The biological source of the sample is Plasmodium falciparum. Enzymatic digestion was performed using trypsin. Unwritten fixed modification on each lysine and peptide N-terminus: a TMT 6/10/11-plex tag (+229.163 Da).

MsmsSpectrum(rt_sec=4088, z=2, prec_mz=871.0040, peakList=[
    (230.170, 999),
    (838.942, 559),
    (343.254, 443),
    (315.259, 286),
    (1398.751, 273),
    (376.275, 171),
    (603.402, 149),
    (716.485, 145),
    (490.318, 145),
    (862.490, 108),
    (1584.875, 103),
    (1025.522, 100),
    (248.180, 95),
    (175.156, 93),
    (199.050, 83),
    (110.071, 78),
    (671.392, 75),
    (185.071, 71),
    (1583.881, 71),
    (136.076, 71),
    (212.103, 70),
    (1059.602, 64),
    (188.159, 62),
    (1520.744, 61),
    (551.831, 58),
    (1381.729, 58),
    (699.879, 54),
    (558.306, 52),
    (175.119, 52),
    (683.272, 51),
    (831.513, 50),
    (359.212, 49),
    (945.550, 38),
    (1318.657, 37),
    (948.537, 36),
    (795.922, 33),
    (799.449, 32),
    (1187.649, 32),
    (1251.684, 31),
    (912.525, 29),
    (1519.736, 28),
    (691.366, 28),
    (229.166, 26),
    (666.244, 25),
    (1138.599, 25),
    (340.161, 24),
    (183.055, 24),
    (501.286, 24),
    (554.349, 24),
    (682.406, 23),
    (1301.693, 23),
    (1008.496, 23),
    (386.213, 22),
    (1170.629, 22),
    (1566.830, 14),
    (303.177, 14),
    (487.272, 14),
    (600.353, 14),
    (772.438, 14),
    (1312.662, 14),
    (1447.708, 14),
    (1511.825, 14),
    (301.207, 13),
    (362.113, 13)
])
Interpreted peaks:
y1+ 376.28
y2+ 490.32
y3+ 603.40
y4+ 716.49
y5+ 831.51
y6+ 945.55
y7+ 1059.60
y8+ 1187.65
y9+ 1301.69
y10+ 1398.75
y10++ 699.88
b1+ 343.25
b3+ 554.35
b4+ 682.41
b7+ 1025.52
b8+ 1138.60
b9+ 1251.68
y8-NH3+ 1170.63
y10-NH3+ 1381.73
y10-NH3++ 691.37
b7-NH3+ 1008.50
a1+ 315.26
prec-NH3++ 862.49
int. PN 212.10
int. PNQ 340.16
int. PNQNND 683.27
cleaved tag 230.17
Interpretation: LPNQNNDILNK [0.99]
Formula: C70[13C]8H131N19[15N]2O23
Precursor mass error: -0.1 ppm
Bonds covered: 10 of 10
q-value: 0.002
Residues whose order the peaks leave open: none